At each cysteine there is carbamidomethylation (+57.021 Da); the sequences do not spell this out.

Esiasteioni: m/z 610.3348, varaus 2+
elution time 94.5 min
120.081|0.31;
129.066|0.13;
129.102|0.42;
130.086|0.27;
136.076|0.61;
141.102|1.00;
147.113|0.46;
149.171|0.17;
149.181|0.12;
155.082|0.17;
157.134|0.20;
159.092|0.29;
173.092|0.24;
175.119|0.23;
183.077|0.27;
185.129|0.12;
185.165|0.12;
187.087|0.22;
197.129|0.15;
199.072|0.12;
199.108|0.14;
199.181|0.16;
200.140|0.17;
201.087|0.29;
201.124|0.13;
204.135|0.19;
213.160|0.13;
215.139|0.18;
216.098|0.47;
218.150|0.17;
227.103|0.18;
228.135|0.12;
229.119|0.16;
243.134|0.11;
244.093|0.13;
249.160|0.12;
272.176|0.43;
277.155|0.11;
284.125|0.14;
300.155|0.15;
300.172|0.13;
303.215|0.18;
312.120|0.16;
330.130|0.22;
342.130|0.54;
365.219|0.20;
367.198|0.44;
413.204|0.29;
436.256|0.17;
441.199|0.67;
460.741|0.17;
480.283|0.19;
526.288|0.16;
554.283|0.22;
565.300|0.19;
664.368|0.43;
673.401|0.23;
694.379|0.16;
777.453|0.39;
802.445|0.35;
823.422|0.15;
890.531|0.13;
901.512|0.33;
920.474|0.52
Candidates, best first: {"EAEIIVEAFAK": "99%"}
Precursor error: +4.5 ppm | Bonds covered: 9 of 10 | From protein: RNA helicase (HMPREF0397_1226, D5RDE1) | Protein positions: 502-512 | Precursor neutral mass: 1218.655 Da
Fragment annotation: 147.113 y1; 664.368 y6; 129.102 y1-H2O; 777.453 y7; 120.081 imm(F); 201.087 b2; 130.086 y1-NH3; 183.077 b2-H2O; 173.092 a2; 330.130 b3; 365.219 y3; 565.300 y5; 436.256 y4; 218.150 y2; 200.140 y2-H2O; 312.120 b3-H2O; 300.155 internal VEA; 201.124 y2-NH3; 890.531 y8

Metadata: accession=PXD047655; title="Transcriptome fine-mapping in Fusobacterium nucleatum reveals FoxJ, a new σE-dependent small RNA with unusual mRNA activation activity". The biological material was derived from Fusobacterium nucleatum subsp. nucleatum ATCC 23726. The sample: strain: ATCC 23726; material: cells; genome: NZ_CP028109.1. The digesting enzyme was trypsin. Fragmentation: HCD; instrument: Orbitrap Fusion.